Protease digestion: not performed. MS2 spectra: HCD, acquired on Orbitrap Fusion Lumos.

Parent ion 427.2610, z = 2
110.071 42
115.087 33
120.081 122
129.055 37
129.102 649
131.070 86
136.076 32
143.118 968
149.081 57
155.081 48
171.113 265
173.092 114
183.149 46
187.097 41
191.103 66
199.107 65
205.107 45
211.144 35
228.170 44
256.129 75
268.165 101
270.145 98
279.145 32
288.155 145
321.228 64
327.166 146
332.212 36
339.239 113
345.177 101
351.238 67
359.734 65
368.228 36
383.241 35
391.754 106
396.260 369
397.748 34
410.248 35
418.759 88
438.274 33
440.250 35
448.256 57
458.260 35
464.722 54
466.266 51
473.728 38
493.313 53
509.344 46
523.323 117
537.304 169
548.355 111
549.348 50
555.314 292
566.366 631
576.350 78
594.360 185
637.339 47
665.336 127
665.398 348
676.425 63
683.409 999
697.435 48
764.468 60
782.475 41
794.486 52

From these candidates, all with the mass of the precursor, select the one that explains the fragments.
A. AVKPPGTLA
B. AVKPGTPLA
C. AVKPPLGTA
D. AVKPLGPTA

D
Matches among the b and y ions: 8 for A, 7 for B, 10 for C and 13 for D.

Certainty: 0.99
Fragment assignments: 143.118 (a2); 155.081 (internal-GP); 171.113 (b2); 173.092 (y2-H2O); 183.149 (internal-PL-CO); 191.103 (y2); 199.107 (internal-PT); 211.144 (internal-PL); 228.170 (internal-VK); 256.129 (internal-GPT); 268.165 (internal-PLG); 270.145 (y3-H2O); 288.155 (y3); 327.166 (y4-H2O); 332.212 (b7++); 339.239 (internal-KPL); 345.177 (y4); 396.260 (b4); 440.250 (y5-H2O); 458.260 (y5); 466.266 (internal-PLGPT); 509.344 (b5); 537.304 (y6-H2O); 548.355 (b6-H2O); 555.314 (y6); 566.366 (b6); 665.398 (y7-H2O); 683.409 (y7); 764.468 (b8); 782.475 (y8)